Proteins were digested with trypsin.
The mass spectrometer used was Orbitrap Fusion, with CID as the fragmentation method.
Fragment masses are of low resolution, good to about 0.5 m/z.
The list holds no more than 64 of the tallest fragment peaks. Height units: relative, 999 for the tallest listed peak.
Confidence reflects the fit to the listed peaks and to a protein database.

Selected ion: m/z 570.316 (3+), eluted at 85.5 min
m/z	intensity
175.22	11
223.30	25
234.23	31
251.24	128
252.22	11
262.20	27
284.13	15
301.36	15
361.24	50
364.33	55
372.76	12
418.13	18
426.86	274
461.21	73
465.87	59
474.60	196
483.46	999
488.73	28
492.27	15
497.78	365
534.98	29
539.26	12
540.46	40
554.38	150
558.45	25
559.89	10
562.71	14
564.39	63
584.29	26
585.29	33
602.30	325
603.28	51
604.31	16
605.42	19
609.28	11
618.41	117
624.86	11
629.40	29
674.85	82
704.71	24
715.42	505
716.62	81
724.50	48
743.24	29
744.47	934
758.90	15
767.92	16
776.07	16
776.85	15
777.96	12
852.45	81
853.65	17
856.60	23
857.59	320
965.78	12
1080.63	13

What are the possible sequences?
(+229.16)-AC(+57.02)PADLHLQLVSR
ID confidence: very strong

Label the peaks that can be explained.
262.20: y(2), 361.24: y(3), 426.86: y(7) 2+, 461.21: b(2), 483.46: y(8) 2+, 488.73: b(7)-H2O 2+, 497.78: b(7) 2+, 554.38: b(8) 2+, 558.45: b(3), 564.39: precursor-H2O 3+, 584.29: y(5)-H2O, 585.29: y(5)-NH3, 602.30: y(5), 603.28: y(5) iso1, 618.41: b(9) 2+, 629.40: b(4), 674.85: b(10) 2+, 715.42: y(6), 724.50: b(11) 2+, 744.47: b(5), 852.45: y(7), 853.65: y(7) iso1, 857.59: b(6), 1080.63: y(9)